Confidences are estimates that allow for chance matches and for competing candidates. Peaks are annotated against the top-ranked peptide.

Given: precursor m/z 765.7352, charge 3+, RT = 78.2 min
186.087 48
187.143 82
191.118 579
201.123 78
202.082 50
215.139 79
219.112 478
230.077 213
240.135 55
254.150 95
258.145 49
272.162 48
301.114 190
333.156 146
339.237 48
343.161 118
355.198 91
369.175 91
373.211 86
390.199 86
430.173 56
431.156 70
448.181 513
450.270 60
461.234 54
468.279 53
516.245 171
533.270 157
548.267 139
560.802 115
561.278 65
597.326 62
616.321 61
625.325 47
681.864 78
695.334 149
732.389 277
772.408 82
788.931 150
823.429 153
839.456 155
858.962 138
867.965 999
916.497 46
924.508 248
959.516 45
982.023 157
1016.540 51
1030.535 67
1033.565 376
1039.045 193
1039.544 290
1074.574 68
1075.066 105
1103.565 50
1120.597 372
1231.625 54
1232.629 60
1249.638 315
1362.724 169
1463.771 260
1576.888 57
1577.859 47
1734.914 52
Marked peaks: 186.09: internal AN, 187.14: internal TI-CO, 191.12: a2, 202.08: internal ND-CO, 215.14: internal TI, 219.11: b2, 230.08: internal ND, 254.15: internal IGT-H2O, 258.15: y2-H2O, 272.16: internal IGT, 301.11: internal AND, 333.16: b3, 339.24: internal PIK, 343.16: internal NDI, 373.21: internal GTIT, 390.20: y3, 430.17: b4-H2O, 431.16: b4-NH3, 448.18: b4, 461.23: y4, 548.27: y5, 560.80: y10 2+, 616.32: y11-H2O 2+, 625.33: y11 2+, 681.86: y12 2+, 695.33: y6, 732.39: y13 2+, 788.93: y14 2+, 823.43: y7, 839.46: y15 2+, 858.96: y16-H2O 2+, 867.97: y16 2+, 924.51: y17 2+, 982.02: y18 2+, 1016.54: y9-NH3, 1030.54: y19-NH3 2+, 1033.57: y9, 1039.05: y19 2+, 1039.54: y19 2+ 13C, 1103.57: y10-NH3, 1120.60: y10, 1231.63: y11-H2O, 1232.63: y11-H2O 13C, 1249.64: y11, 1362.72: y12, 1463.77: y13, 1734.91: y16
Plausible peptides:
* FANDIGTITLESPIKFSANEK (99%)
PTMs: none; Share of listed intensity explained: 86%; Cleavages seen: 16 of 20; Protein's organism: Nasonia vitripennis

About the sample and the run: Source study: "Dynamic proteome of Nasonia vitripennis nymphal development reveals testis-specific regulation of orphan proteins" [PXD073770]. Organism(s): Nasonia vitripennis. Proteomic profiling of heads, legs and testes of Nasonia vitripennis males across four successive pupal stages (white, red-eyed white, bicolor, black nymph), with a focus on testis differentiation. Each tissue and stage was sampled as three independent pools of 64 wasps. The digestion used trypsin. The mass spectrometer was Q Exactive HF.